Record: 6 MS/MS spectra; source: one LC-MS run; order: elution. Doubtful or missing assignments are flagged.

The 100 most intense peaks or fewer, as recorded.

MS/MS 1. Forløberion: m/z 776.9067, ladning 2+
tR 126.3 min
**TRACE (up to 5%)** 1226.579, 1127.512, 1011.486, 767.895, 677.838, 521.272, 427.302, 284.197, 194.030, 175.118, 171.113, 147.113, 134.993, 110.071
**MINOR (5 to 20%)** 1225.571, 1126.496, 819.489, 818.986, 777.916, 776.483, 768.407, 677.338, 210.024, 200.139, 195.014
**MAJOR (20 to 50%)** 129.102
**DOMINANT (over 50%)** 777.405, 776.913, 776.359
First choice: AKKVDLDFDWSTK - 99%
Identified fragments:
147.11: y1
521.27: y4
1011.49: y8
1126.50: y9
1225.57: y10
677.34: y11^2
200.14: b2
427.30: b4
129.10: y1-18
767.90: parent-18^2
677.84: y11^2 iso1
1226.58: y10 iso1

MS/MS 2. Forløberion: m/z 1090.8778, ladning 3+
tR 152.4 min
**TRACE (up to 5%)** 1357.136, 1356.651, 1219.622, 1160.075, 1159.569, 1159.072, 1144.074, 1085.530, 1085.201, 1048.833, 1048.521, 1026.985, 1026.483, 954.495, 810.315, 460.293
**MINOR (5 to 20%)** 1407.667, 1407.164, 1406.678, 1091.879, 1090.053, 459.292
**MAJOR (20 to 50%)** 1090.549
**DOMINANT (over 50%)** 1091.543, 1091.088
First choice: KGPYLFYDAQASDRPVNEPPAPPWDPSKK - 60% or anything else - 40%
Identified fragments:
459.29: y4
954.50: y8
1219.62: y11
1144.07: y21^2
1356.65: y24^2
1026.48: b18^2
1159.07: b21^2
1406.68: b25^2
1085.20: parent-17^3
460.29: y4 iso1
1026.99: b18^2 iso1
1085.53: parent-17^3 iso1
1159.57: b21^2 iso1
1160.08: b21^2 iso2

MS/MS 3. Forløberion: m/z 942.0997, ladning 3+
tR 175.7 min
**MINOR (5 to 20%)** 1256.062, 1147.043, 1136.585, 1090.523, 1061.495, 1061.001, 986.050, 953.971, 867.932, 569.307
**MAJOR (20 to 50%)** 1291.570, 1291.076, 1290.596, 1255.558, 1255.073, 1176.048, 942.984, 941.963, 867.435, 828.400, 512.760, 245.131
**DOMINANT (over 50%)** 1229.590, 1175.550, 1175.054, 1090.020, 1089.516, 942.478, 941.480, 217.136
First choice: MLAC[Carbamidomethyl]GNGGSAGDAQHFSSELLNRFER - 60% or anything else - 40%
Identified fragments:
867.44: y14^2
1061.00: y19^2
1089.52: y20^2
1175.05: y22^2
1255.07: y23^2
1290.60: y24^2
245.13: b2
217.14: a2
867.93: y14^2 iso1
1061.50: y19^2 iso1
1090.02: y20^2 iso1
1090.52: y20^2 iso2
1175.55: y22^2 iso1
1176.05: y22^2 iso2

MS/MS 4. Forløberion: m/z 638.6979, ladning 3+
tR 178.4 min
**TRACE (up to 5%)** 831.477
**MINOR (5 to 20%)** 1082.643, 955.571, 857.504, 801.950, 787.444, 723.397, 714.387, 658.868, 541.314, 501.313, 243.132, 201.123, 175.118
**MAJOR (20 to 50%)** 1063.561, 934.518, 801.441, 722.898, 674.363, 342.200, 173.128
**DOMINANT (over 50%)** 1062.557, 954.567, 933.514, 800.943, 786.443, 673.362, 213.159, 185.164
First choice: LSIGVQSFQPAKLEALGR - 90%
Identified fragments:
175.12: y1
954.57: y9
658.87: y12^2
722.90: y13^2
800.94: y15^2
201.12: b2
714.39: y13-17^2
173.13: a2
723.40: y13^2 iso1
801.44: y15^2 iso1
801.95: y15^2 iso2
955.57: y9 iso1
Probably mixed in: VLEFLGDNVIR (2+, m/z 637.86): b2 213.16, b3 342.20, y4 501.31, y6 673.36, y7 786.44, y8 933.51, y9 1062.56

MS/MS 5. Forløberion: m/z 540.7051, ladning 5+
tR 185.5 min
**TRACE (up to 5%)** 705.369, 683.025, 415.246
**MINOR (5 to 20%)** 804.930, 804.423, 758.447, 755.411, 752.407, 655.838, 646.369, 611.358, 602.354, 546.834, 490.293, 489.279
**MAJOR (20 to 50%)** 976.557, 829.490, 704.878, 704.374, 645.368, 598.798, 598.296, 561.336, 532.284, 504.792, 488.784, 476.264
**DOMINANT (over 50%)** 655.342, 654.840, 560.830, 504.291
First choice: RNEALARPVLTSSNTLFAILDNKR - 90%
Identified fragments:
532.28: y4
645.37: y5
758.45: y6
829.49: y7
415.25: y7^2
976.56: y8
488.78: y8^2
504.29: b9^2
560.83: b10^2
611.36: b11^2
755.41: b14^2
602.35: b11-18^2
504.79: b9^2 iso1
561.34: b10^2 iso1
646.37: y5 iso1

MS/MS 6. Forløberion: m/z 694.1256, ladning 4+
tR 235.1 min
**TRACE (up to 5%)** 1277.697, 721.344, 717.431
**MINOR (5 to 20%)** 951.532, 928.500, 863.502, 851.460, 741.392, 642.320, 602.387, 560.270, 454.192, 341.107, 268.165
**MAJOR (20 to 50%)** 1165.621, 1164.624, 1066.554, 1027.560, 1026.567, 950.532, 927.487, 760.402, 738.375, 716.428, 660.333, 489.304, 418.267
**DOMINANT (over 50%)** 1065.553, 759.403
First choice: KAPDFTVPAVLGNGEIVDSFNLASAIK - 99%
Identified fragments:
418.27: y4
489.30: y5
602.39: y6
716.43: y7
863.50: y8
950.53: y9
1065.55: y10
1164.62: y11
1277.70: y12
660.33: b6
759.40: b7
927.49: b9
1026.57: b10
642.32: b6-18
741.39: b7-18
268.17: int VPA
560.27: int PDFTV
717.43: y7 iso1
760.40: b7 iso1
951.53: y9 iso1
1066.55: y10 iso1
1165.62: y11 iso1

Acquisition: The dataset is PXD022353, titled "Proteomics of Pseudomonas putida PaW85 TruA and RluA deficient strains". The sample was obtained from Pseudomonas putida KT2440. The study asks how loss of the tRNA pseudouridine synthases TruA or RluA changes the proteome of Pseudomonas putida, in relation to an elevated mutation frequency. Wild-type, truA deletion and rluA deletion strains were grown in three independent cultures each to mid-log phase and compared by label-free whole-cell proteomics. The proteins underwent trypsin digestion. Instrument used: LTQ Orbitrap XL.